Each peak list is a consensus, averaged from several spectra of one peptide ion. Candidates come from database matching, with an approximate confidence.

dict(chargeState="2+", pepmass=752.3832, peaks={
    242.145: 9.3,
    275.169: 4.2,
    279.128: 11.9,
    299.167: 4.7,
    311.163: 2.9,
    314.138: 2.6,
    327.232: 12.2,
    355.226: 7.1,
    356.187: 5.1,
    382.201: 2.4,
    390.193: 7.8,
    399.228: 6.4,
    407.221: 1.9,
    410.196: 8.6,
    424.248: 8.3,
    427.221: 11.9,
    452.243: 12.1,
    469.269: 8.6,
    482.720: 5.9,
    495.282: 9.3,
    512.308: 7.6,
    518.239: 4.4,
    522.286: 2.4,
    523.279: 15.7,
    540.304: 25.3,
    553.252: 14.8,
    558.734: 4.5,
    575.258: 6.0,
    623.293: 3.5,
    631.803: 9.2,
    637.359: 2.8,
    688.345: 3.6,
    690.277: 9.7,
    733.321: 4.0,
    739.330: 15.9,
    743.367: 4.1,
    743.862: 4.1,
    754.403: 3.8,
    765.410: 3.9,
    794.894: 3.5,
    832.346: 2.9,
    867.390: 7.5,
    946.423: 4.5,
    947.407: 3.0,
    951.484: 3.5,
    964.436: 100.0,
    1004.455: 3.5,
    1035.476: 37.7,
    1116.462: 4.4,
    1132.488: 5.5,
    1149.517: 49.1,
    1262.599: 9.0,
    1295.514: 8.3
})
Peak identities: [(242.145, "b3"), (275.169, "y3"), (299.167, "INA internal"), (327.232, "a4"), (355.226, "b4"), (390.193, "y4"), (452.243, "b5-NH3"), (469.269, "b5"), (482.720, "y8++"), (512.308, "a6"), (518.239, "y9++"), (522.286, "b6-H2O"), (523.279, "b6-NH3"), (540.304, "b6"), (553.252, "y5"), (575.258, "y10++"), (623.293, "y11-NH3++"), (631.803, "y11++"), (637.359, "b7"), (688.345, "y12++"), (690.277, "PQWYD internal"), (739.330, "y6"), (743.367, "precursor-H2O++"), (743.862, "precursor-NH3++"), (765.410, "b8"), (867.390, "y7"), (946.423, "y8-H2O"), (947.407, "y8-NH3"), (951.484, "b9"), (964.436, "y8"), (1035.476, "y9"), (1132.488, "y10-NH3"), (1149.517, "y10"), (1262.599, "y11")]
Interpretation: AGLINAPQWYDAGK, probability 0.99
Elemental formula: C69H102N18O20
Theoretical neutral mass: 1502.7518 Da
Matched intensity: 80%
Bonds covered: 10 of 13
Order taken from the database: A1-G2, A12-K14

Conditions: Organism of origin: Zea mays. Fragmentation mode: CID.